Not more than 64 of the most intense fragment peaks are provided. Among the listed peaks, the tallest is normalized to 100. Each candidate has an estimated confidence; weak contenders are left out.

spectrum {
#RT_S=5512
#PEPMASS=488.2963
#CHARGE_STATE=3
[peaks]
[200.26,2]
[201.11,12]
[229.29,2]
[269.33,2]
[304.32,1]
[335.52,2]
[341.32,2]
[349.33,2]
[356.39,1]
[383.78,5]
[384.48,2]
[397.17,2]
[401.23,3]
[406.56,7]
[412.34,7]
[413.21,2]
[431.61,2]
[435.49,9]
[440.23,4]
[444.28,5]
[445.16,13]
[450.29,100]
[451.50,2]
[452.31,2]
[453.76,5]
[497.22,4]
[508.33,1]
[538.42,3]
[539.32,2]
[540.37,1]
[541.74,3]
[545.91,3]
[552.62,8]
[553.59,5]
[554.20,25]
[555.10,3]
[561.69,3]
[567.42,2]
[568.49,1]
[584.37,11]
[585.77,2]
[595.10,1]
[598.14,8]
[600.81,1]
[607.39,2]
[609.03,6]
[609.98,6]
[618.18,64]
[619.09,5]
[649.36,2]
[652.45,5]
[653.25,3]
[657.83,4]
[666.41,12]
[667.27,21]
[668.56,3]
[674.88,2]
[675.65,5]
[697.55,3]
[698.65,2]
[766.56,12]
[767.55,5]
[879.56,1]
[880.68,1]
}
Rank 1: DIKNLLVERLHL (0.99)
Mods: none | Formula: C66H115N19O18 | Bonds covered: 9 of 11 | Protein: ATP-dependent 6-phosphofructokinase (pfk1, O42938) | Observed mass: 1461.867 Da | Stretches of unproven order: N4-L5, R9-L10
Labelled peaks: y11³⁺ = 450.29, y10²⁺ = 618.18, y9²⁺ = 554.20, y5 = 667.27, b11²⁺ = 666.41, a2 = 201.11, y6 = 766.56, b5 = 584.37, b10²⁺ = 598.14, y6+i = 767.55, y6²⁺ = 383.78, y7²⁺ = 440.23, y4 = 538.42, b6 = 697.55, y2 = 269.33

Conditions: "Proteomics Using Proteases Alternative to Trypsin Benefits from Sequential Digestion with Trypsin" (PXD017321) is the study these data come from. The sample was taken from Schizosaccharomyces pombe OY26. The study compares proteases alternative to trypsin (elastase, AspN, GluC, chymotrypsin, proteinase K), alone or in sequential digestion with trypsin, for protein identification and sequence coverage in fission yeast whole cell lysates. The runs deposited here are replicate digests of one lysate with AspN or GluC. The sample: strain: oy26; material: whole cell lysate; extract: in-gel digest with AspN. Protein digestion was performed with Asp-N. Tandem mass spectra were obtained on LTQ Orbitrap Elite by means of CID fragmentation. Low-resolution MS/MS; allow 0.5 m/z on fragment masses.